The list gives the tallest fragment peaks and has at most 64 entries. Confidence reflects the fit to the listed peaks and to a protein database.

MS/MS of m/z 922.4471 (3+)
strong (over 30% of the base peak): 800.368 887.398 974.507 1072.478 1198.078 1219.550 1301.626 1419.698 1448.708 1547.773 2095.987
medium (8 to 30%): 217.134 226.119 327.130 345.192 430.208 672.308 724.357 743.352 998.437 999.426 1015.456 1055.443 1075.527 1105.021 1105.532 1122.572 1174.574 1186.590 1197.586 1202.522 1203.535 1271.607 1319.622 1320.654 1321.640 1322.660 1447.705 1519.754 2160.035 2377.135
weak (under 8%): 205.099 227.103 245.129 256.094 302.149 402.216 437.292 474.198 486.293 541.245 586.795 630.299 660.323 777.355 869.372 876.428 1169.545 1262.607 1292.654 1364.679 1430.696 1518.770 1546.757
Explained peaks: 672.31 is y6, 743.35 is y7 +A, 800.37 is y8 +G, 887.40 is y9 +S, 1015.46 is y10 +Q, 1072.48 is y11 +G, 1219.55 is y12 +F, 226.12 is b3 +AGP, 430.21 is b5 +FG, 974.51 is b9, 1186.59 is b11 +PD, 1447.71 is b13 +NF, 724.36 is b13²⁺, 1546.76 is b14 +V, 998.44 is y10-NH3, 1055.44 is y11-NH3, 1202.52 is y12-NH3, 541.25 is b6-NH3, 1430.70 is b13-NH3, 217.13 is internal-PF-CO, 245.13 is internal-PF, 302.15 is internal-GPF, 327.13 is internal-PDN, 474.20 is internal-PDNF, 1203.54 is y12-NH3 iso1
Call: AGPFGQLFRPDNFVFGQSGAGN(-nh3)NWAK
Probability: 0.20
Alternative assignments: AGPFGQLFRPDNFVFGQSGAGNN(-nh3)WAK (0.20); another sequence or form (0.60)
Same sequence; the site is what is uncertain.

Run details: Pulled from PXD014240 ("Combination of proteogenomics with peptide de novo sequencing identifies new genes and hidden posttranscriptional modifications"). The biological source of the sample is Sordaria macrospora. Proteins were cut into peptides with trypsin.